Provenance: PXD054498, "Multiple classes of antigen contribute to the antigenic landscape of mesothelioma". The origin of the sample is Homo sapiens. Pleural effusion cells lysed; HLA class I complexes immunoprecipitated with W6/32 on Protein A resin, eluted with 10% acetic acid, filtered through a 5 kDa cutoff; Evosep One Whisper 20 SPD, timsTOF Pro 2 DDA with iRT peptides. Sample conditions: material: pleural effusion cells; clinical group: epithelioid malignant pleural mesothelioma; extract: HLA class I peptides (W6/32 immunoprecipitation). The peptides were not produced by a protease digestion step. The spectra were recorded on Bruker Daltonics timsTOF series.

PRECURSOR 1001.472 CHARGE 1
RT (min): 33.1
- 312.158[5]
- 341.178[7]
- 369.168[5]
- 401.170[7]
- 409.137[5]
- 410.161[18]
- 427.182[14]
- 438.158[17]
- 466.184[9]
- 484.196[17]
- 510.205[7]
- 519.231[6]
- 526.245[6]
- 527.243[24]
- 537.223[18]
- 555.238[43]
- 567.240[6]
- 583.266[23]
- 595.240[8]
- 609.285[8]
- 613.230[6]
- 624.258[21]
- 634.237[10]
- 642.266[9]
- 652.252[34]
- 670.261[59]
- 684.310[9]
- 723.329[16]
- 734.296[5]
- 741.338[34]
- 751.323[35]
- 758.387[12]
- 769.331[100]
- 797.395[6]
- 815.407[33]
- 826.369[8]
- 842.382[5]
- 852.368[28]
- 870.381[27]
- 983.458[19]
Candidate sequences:
  GEGPDVDVTL - confident, 99%
Modifications: none
Calculated monoisotopic mass: 1000.4713 Da
Cleavages seen: 6 of 9
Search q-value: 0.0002
Taxon: Homo sapiens
Measured neutral mass: 1000.465 Da
Residues the ladder does not order: G1-E2, P4-V6
Matched peaks: 312.158 -> internal PDV | 369.168 -> internal GPDV | 427.182 -> internal PDVD | 438.158 -> b5-H2O+ | 526.245 -> internal PDVDV | 527.243 -> a6+ | 537.223 -> b6-H2O+ | 555.238 -> b6+ | 642.266 -> a7+ | 652.252 -> b7-H2O+ | 670.261 -> b7+ | 741.338 -> a8+ | 751.323 -> b8-H2O+ | 758.387 -> y7+ | 769.331 -> b8+ | 797.395 -> y8-H2O+ | 815.407 -> y8+ | 842.382 -> a9+ | 852.368 -> b9-H2O+ | 870.381 -> b9+ | 983.458 -> prec-H2O+